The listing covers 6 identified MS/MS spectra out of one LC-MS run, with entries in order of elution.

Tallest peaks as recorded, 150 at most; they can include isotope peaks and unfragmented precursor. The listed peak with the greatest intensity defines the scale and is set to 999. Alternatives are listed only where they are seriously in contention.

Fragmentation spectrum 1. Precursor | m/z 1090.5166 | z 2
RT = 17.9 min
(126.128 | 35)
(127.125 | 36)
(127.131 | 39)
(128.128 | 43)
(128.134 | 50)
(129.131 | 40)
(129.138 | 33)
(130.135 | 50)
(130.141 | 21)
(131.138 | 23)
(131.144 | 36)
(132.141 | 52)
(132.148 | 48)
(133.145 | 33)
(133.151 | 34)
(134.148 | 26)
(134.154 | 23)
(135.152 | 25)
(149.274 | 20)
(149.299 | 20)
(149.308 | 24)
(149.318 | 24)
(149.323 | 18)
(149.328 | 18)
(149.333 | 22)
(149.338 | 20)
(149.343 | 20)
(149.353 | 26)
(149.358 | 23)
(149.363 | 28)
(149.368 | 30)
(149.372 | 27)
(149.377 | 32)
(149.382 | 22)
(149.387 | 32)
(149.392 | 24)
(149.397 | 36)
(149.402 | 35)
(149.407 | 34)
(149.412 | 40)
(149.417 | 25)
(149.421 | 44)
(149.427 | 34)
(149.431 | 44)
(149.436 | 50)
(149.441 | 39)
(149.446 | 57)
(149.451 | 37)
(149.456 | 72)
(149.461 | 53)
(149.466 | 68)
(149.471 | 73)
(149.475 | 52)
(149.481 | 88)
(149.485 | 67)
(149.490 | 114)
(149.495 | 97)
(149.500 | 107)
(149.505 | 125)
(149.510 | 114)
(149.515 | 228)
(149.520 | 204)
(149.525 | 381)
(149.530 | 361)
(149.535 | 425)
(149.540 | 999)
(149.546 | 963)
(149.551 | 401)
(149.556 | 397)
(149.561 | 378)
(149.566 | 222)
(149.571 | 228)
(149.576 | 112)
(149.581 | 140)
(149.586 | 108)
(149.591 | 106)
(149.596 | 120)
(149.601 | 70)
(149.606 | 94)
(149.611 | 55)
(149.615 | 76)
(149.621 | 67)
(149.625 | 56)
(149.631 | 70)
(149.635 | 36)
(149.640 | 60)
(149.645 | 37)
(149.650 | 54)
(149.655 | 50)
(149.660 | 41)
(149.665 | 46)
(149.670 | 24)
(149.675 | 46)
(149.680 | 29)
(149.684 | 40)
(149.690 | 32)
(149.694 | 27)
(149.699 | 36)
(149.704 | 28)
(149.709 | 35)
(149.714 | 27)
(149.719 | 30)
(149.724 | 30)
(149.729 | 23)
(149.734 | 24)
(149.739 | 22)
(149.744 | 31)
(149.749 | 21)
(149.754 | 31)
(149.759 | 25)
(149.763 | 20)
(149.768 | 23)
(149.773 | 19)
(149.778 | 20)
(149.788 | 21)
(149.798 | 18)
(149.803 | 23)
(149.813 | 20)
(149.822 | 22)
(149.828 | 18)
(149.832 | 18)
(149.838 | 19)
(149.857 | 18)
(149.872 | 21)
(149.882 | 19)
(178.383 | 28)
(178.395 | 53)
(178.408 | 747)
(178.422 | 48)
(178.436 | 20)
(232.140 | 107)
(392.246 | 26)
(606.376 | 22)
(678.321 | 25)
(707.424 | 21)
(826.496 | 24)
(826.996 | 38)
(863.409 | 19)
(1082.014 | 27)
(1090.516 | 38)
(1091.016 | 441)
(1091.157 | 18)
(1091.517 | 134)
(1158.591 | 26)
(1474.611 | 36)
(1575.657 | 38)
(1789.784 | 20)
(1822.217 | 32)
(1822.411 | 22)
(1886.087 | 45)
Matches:
1. [TMTpro]-STLTSSYNC[Carbamidomethyl]PSPYADGR (90%)
Modified residues: a TMTpro tag on the N-terminus and carbamidomethylation on C9
Elemental formula: C86[13C]7H143N23[15N]2O33S
Calculated mass: 2179.0176 Da
Precursor error: +0.5 ppm
Source protein: Cadherin EGF LAG seven-pass G-type receptor 2 (CELSR2, Q9HCU4)
Location: 2638-2654
Annotated peaks: reporter ion (126.128), reporter ion (127.125), reporter ion (127.131), reporter ion (128.128), reporter ion (128.134), reporter ion (129.131), reporter ion (129.138), reporter ion (130.135), reporter ion (130.141), reporter ion (131.138), reporter ion (131.144), reporter ion (132.141), reporter ion (132.148), reporter ion (133.145), reporter ion (133.151), reporter ion (134.148), reporter ion (134.154), reporter ion (135.152), y2 (232.140), b1 (392.246), b3 (606.376), y6 (678.321), b4 (707.424), precursor-NH3^2 (1082.014), precursor^2 (1090.516), b8 (1158.591)

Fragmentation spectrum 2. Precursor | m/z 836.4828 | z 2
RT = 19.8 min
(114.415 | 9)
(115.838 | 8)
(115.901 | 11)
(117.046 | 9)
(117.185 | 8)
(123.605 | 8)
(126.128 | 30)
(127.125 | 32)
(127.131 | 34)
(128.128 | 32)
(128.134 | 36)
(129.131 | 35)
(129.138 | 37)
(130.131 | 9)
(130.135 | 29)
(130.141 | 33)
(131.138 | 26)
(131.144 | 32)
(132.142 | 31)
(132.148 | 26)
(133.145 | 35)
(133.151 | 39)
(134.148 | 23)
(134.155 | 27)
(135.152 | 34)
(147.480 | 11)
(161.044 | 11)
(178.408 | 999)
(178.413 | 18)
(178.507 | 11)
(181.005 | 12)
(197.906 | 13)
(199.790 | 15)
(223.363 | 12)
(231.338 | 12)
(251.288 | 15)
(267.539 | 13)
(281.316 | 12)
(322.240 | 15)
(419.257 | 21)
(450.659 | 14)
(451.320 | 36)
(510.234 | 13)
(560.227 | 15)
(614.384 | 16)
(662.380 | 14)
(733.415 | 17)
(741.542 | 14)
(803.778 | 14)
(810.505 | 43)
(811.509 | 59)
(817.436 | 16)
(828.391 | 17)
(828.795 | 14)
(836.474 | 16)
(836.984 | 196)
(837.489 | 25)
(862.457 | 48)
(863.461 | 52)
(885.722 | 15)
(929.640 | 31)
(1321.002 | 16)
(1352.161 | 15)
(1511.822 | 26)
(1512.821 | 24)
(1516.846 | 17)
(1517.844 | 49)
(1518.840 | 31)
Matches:
1. [TMTpro]-NSGVAEPVYK[TMTpro] (90%)
Modified residues: a TMTpro tag on the N-terminus and a TMTpro tag on K10
Elemental formula: C63[13C]14H124N14[15N]4O22
Calculated mass: 1670.9489 Da
Precursor error: +1.3 ppm
Source protein: Meiosis regulator and mRNA stability factor 1 (MARF1, Q9Y4F3)
Location: 691-700
Annotated peaks: reporter ion (126.128), reporter ion (127.125), reporter ion (127.131), reporter ion (128.128), reporter ion (128.134), reporter ion (129.131), reporter ion (129.138), reporter ion (130.131), reporter ion (130.135), reporter ion (130.141), reporter ion (131.138), reporter ion (131.144), reporter ion (132.142), reporter ion (132.148), reporter ion (133.145), reporter ion (133.151), reporter ion (134.148), reporter ion (134.155), reporter ion (135.152), b1 (419.257), y1 (451.320), y2 (614.384), b4 (662.380), b5 (733.415), y4 (810.505), b6 (862.457), b6 M+1 (863.461)

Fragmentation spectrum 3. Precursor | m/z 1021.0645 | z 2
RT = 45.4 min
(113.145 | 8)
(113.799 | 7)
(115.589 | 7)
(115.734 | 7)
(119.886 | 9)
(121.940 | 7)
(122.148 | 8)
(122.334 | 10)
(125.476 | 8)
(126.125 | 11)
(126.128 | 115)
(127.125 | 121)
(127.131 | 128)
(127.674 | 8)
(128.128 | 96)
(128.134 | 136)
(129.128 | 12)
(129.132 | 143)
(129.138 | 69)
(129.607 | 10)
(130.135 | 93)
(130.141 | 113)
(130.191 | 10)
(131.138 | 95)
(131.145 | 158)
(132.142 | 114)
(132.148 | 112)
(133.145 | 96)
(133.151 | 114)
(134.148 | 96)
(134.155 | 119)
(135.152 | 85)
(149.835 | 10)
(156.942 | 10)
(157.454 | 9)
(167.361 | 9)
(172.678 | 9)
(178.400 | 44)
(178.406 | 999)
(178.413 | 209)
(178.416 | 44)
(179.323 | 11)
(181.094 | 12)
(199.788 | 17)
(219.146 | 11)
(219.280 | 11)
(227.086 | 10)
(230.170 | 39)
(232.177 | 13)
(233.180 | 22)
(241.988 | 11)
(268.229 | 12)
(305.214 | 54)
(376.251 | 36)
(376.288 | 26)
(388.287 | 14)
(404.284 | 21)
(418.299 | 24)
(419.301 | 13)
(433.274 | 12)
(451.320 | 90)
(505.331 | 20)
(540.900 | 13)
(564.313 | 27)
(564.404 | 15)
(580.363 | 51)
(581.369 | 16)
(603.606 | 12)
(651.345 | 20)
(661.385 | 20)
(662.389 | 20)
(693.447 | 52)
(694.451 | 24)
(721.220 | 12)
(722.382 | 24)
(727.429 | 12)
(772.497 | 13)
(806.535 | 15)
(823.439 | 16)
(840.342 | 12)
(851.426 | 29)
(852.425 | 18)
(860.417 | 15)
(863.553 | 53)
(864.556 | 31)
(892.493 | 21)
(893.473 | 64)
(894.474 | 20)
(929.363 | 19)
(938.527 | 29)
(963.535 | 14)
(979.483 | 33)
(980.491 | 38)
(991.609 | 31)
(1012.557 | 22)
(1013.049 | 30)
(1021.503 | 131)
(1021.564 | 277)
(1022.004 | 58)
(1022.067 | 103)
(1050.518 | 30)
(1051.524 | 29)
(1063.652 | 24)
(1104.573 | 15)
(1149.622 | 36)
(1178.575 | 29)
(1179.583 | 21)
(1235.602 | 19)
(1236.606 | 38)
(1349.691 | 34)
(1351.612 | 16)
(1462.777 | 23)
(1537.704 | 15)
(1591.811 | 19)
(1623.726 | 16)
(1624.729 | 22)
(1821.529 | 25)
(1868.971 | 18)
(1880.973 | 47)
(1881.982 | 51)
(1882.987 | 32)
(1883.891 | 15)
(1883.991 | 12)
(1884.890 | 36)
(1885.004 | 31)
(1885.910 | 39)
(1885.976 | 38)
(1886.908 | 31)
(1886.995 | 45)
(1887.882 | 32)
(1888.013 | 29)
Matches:
1. [TMTpro]-AGMSAEQAQGLLEK[TMTpro] (99%)
Modified residues: a TMTpro tag on the N-terminus and a TMTpro tag on K14
Elemental formula: C75[13C]14H151N19[15N]4O28S
Calculated mass: 2040.1171 Da
Precursor error: -1.3 ppm
Source protein: Glutathione S-transferase kappa 1 (GSTK1, Q9Y2Q3)
Location: 145-158
Annotated peaks: reporter ion (126.125), reporter ion (126.128), reporter ion (127.125), reporter ion (127.131), reporter ion (128.128), reporter ion (128.134), reporter ion (129.128), reporter ion (129.132), reporter ion (129.138), reporter ion (130.135), reporter ion (130.141), reporter ion (131.138), reporter ion (131.145), reporter ion (132.142), reporter ion (132.148), reporter ion (133.145), reporter ion (133.151), reporter ion (134.148), reporter ion (134.155), reporter ion (135.152), whole tag (305.214), b1 (376.251), b2 (433.274), y1 (451.320), b3 (564.313), y2 (580.363), y2 M+1 (581.369), b4 (651.345), y3 (693.447), y3 M+1 (694.451), b5 (722.382), y4 (806.535), b6 (851.426), b6 M+1 (852.425), y5 (863.553), y5 M+1 (864.556), b7 (979.483), b7 M+1 (980.491), y6 (991.609), precursor-NH3^2 (1012.557), b8 (1050.518), b8 M+1 (1051.524), b9 (1178.575), b9 M+1 (1179.583), b10 (1235.602)

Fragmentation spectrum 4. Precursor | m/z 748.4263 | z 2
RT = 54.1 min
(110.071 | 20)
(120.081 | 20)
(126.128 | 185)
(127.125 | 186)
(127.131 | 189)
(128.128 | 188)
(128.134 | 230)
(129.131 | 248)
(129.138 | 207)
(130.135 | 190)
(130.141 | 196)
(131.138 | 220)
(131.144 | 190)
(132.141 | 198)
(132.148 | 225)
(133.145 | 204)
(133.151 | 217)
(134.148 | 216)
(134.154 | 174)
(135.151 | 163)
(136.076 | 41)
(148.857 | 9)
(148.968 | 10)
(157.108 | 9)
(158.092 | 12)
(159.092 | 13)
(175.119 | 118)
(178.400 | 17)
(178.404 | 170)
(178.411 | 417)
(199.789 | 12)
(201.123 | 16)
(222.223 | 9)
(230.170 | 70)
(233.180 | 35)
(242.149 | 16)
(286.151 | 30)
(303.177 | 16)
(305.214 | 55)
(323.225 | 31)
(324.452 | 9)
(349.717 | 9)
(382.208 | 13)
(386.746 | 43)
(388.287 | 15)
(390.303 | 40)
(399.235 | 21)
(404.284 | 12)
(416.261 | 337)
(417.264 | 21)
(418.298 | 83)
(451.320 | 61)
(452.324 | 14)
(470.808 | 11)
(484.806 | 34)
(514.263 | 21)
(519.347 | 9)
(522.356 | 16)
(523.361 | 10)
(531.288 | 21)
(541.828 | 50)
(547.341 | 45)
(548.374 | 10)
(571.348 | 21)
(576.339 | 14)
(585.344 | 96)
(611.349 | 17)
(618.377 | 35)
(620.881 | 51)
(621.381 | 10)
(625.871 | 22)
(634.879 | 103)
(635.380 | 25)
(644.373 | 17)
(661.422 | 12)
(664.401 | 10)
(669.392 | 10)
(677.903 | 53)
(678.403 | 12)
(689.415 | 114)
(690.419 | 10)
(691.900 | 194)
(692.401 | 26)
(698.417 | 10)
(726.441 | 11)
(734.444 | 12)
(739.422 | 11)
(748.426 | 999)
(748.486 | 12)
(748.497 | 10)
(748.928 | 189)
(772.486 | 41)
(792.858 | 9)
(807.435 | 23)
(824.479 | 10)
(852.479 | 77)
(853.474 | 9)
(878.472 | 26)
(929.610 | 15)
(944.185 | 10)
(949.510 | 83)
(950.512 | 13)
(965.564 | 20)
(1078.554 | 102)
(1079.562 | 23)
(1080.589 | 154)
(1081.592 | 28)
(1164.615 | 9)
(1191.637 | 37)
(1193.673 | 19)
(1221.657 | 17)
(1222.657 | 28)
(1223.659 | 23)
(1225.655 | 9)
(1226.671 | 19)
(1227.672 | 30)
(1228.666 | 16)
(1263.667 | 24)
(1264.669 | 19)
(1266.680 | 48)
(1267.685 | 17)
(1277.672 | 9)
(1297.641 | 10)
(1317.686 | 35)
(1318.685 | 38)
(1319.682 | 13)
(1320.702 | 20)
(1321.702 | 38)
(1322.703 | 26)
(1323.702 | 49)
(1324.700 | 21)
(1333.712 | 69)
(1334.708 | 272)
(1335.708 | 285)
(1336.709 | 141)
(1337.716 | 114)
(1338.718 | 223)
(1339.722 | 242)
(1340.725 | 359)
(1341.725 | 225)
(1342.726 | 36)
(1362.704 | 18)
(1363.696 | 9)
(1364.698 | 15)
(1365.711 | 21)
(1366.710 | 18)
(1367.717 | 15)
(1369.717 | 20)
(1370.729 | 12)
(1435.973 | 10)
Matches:
1. [TMTpro]-LEAAYLDLQR (99%)
Modified residues: a TMTpro tag on the N-terminus
Elemental formula: C61[13C]7H111N15[15N]2O20
Calculated mass: 1494.8367 Da
Precursor error: +0.9 ppm
Source protein: Tubulin-specific chaperone A (TBCA, O75347)
Location: 71-80
Annotated peaks: reporter ion (126.128), reporter ion (127.125), reporter ion (127.131), reporter ion (128.128), reporter ion (128.134), reporter ion (129.131), reporter ion (129.138), reporter ion (130.135), reporter ion (130.141), reporter ion (131.138), reporter ion (131.144), reporter ion (132.141), reporter ion (132.148), reporter ion (133.145), reporter ion (133.151), reporter ion (134.148), reporter ion (134.154), reporter ion (135.151), Y immonium (136.076), y1-H2O (157.108), y1-NH3 (158.092), y1 (175.119), y2-NH3 (286.151), y2 (303.177), whole tag (305.214), a1 (390.303), y3-NH3 (399.235), y3 (416.261), y3 M+1 (417.264), b1 (418.298), y4-NH3 (514.263), a2 (519.347), y4 (531.288), b2 (547.341), b3 (618.377), y5 (644.373), a4 (661.422), b4 (689.415), b4 M+1 (690.419), precursor-H2O^2 (739.422), precursor^2 (748.426), precursor^2 M+1 (748.928), y6 (807.435), a5 (824.479), b5 (852.479), b5 M+1 (853.474), y7 (878.472), y8 (949.510), y8 M+1 (950.512), b6 (965.564), y9 (1078.554), y9 M+1 (1079.562), b7 (1080.589), b7 M+1 (1081.592), b8 (1193.673)

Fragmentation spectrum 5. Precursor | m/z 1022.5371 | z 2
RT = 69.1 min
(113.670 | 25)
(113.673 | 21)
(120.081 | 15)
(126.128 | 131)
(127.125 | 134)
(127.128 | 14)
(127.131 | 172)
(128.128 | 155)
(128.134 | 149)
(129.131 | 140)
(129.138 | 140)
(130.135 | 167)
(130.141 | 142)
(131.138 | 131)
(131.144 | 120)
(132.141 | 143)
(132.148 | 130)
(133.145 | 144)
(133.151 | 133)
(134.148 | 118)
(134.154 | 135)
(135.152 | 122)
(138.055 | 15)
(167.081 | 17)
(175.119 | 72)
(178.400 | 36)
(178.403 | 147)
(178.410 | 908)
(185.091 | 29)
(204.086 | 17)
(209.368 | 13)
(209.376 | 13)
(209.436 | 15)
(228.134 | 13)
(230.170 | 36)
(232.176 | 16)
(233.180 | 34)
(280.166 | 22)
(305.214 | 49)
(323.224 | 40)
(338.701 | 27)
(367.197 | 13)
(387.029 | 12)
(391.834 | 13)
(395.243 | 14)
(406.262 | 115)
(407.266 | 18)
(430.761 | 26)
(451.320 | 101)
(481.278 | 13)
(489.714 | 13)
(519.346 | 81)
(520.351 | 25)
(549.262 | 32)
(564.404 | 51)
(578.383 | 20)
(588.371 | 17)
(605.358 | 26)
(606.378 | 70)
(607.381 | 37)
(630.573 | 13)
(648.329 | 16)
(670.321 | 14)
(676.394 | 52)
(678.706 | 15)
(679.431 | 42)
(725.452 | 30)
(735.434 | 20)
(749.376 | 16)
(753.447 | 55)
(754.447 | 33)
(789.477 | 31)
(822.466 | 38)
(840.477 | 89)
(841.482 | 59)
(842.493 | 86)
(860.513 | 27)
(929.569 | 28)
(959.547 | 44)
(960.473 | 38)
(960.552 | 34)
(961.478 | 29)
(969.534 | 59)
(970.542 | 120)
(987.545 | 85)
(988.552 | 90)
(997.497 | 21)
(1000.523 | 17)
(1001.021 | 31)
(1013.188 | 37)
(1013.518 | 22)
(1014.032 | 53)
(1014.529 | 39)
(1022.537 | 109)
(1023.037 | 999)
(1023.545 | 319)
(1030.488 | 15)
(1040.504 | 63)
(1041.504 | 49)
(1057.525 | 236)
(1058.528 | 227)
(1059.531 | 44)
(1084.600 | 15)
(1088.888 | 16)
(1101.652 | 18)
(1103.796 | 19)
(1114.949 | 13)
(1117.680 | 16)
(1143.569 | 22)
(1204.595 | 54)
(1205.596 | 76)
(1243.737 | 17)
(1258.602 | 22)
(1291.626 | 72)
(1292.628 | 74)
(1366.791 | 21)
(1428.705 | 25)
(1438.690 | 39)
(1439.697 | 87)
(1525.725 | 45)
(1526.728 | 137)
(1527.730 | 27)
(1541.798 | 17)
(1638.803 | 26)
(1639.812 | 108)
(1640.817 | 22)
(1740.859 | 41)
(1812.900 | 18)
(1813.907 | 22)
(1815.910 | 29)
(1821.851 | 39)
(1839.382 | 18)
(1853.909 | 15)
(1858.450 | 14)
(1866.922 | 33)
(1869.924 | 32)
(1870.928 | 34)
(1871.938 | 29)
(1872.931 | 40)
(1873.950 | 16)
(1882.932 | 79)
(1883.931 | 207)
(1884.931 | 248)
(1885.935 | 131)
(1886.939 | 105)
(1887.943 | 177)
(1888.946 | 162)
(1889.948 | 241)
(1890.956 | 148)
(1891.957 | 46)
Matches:
1. [TMTpro]-TLSFSFPPNTVTGSER (99%)
Modified residues: a TMTpro tag on the N-terminus
Elemental formula: C85[13C]7H143N21[15N]2O29
Calculated mass: 2043.0598 Da
Precursor error: -0.1 ppm
Source protein: CD109 antigen (CD109, Q6YHK3)
Location: 879-894
Annotated peaks: F immonium (120.081), reporter ion (126.128), reporter ion (127.125), reporter ion (127.128), reporter ion (127.131), reporter ion (128.128), reporter ion (128.134), reporter ion (129.131), reporter ion (129.138), reporter ion (130.135), reporter ion (130.141), reporter ion (131.138), reporter ion (131.144), reporter ion (132.141), reporter ion (132.148), reporter ion (133.145), reporter ion (133.151), reporter ion (134.148), reporter ion (134.154), reporter ion (135.152), y1 (175.119), whole tag (305.214), b1 (406.262), b1 M+1 (407.266), b2 (519.346), b2 M+1 (520.351), y5 (549.262), a3 (578.383), b3-H2O (588.371), b3 (606.378), b3 M+1 (607.381), y6 (648.329), a4 (725.452), b4-H2O (735.434), y7 (749.376), b4 (753.447), b4 M+1 (754.447), b5-H2O (822.466), b5 (840.477), b5 M+1 (841.482), a6 (959.547), y9 (960.473), a6 M+1 (960.552), y9 M+1 (961.478), b6-H2O (969.534), b6 (987.545), b6 M+1 (988.552), precursor^2 (1022.537), y10-NH3 (1040.504), y10-NH3 M+1 (1041.504), y10 (1057.525), y10 M+1 (1058.528), y10 M+2 (1059.531), b7 (1084.600), y11 (1204.595), y11 M+1 (1205.596), y12 (1291.626), y12 M+1 (1292.628), y13 (1438.690), y14 (1525.725), y15 (1638.803)

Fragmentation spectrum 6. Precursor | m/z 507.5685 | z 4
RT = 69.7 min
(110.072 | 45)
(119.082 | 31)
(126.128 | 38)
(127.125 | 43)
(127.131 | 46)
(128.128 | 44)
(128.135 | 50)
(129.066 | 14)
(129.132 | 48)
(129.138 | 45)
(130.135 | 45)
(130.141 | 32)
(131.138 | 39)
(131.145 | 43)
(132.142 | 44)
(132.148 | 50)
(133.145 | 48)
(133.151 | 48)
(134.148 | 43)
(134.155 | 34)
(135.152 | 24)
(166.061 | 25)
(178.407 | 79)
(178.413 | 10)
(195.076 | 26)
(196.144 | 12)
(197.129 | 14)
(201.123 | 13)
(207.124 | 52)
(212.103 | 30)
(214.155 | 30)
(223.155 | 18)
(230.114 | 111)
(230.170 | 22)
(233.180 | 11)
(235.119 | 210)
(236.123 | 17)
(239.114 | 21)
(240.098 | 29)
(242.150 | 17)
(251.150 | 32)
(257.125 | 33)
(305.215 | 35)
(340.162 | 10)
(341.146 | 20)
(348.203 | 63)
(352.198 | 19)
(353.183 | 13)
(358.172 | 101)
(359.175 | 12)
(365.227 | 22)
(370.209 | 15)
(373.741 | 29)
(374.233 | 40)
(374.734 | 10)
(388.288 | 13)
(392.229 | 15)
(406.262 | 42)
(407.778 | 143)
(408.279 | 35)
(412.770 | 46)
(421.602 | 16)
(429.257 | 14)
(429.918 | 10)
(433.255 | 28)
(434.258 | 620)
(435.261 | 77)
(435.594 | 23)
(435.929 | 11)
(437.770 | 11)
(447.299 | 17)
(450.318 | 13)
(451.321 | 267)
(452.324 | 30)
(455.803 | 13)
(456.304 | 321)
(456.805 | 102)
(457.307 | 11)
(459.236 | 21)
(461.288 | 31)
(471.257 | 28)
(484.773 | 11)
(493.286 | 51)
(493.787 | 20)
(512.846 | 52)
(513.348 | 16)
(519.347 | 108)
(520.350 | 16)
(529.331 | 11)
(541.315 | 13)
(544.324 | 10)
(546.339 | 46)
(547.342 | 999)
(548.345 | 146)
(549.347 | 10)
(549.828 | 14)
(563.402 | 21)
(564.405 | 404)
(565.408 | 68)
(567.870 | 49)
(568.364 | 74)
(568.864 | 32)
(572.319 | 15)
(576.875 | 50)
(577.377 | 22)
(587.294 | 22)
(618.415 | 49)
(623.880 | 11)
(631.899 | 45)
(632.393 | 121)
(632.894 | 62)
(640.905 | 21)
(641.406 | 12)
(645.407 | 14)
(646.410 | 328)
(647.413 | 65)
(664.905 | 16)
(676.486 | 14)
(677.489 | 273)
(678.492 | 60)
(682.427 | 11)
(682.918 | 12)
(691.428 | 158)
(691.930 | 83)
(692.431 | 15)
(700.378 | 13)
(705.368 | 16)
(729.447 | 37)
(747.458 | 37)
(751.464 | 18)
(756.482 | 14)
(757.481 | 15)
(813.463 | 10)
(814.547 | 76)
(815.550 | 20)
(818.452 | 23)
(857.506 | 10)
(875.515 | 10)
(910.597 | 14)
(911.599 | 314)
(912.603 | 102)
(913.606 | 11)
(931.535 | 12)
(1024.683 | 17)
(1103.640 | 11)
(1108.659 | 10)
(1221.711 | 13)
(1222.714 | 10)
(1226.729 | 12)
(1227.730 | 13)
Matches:
1. [TMTpro]-ELVTQQLPHLLK[TMTpro] (99%)
Modified residues: a TMTpro tag on the N-terminus and a TMTpro tag on K12
Elemental formula: C81[13C]14H161N19[15N]4O24
Calculated mass: 2026.2436 Da
Precursor error: +0.6 ppm
Source protein: Protein S100-A13 (S100A13, Q99584)
Location: 40-51
Annotated peaks: H immonium (110.072), reporter ion (126.128), reporter ion (127.125), reporter ion (127.131), reporter ion (128.128), reporter ion (128.135), reporter ion (129.132), reporter ion (129.138), reporter ion (130.135), reporter ion (130.141), reporter ion (131.138), reporter ion (131.145), reporter ion (132.142), reporter ion (132.148), reporter ion (133.145), reporter ion (133.151), reporter ion (134.148), reporter ion (134.155), reporter ion (135.152), int VT (201.123), int PH-CO (207.124), int TQ-H2O (212.103), int QL-CO (214.155), int HL-CO (223.155), int TQ (230.114), int PH (235.119), int PH M+1 (236.123), int QL (242.150), int HL (251.150), int QQ (257.125), whole tag (305.215), int TQQ-H2O (340.162), int LPH (348.203), int TQQ (358.172), int TQQ M+1 (359.175), int QQL (370.209), a1 (406.262), y4^2 (407.778), y4^2 M+1 (408.279), b1 (434.258), b1 M+1 (435.261), y1 (451.321), y1 M+1 (452.324), y5^2 (456.304), y5^2 M+1 (456.805), y5^2 M+2 (457.307), y9^3 (461.288), int TQQL (471.257), y6^2 (512.846), y6^2 M+1 (513.348), a2 (519.347), a2 M+1 (520.350), b2-H2O (529.331), b2 (547.342), b2 M+1 (548.345), b2 M+2 (549.347), y2 (564.405), y2 M+1 (565.408), y7-NH3^2 (568.364), y7-NH3^2 M+1 (568.864), y7^2 (576.875), y7^2 M+1 (577.377), a3 (618.415), y8-NH3^2 (632.393), y8-NH3^2 M+1 (632.894), y8^2 (640.905), y8^2 M+1 (641.406), b3 (646.410), b3 M+1 (647.413), y3 (677.489), y3 M+1 (678.492), y9-H2O^2 (682.427), y9-NH3^2 (682.918), y9^2 (691.428), y9^2 M+1 (691.930), y9^2 M+2 (692.431), b4-H2O (729.447), b4 (747.458), y4 (814.547), y4 M+1 (815.550), b5-H2O (857.506), b5 (875.515), y5 (911.599), y5 M+1 (912.603), y5 M+2 (913.606), y6 (1024.683)

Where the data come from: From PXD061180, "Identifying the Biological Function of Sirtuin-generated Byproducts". Biological source: Homo sapiens. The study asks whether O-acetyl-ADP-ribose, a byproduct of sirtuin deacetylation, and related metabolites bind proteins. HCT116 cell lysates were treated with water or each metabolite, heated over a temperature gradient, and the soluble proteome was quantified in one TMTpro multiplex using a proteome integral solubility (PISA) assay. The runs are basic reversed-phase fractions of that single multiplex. Conditions of this sample: strain: HCT116; material: cell lysate; extract: soluble fraction after 48-58 °C heat gradient; multiplexed treatments: water control, O-acetyl-ADP-ribose, ADP-ribose, nicotinamide, NAD, AMP (1 mM each). Protease used: trypsin. Mass spectrometer Orbitrap Fusion Lumos, fragmentation HCD.